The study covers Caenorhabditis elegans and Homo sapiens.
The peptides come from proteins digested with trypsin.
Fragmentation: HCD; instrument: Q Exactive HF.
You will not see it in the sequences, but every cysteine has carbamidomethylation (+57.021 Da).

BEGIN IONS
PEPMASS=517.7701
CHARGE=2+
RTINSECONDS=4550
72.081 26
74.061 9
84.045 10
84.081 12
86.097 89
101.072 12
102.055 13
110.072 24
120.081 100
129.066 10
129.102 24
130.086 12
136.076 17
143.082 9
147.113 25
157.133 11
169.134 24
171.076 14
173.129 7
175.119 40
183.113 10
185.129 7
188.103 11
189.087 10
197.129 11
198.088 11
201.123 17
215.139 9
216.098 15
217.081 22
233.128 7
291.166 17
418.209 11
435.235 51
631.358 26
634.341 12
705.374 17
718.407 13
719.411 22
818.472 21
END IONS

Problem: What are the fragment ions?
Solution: 175.119 = y1 +R, 634.341 = y5, 705.374 = y6 +A, 217.081 = b2 +TD, 74.061 = a1, 189.087 = a2, 86.097 = imm L/I

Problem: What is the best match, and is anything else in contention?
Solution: TDLANTMLR
P(correct): 99%

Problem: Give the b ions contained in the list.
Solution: b2.

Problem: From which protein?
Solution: EIF3k (CELE_T16G1.9, Q9U367, Caenorhabditis elegans), residues 892 to 900.

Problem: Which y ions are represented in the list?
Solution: y1, y5 and y6.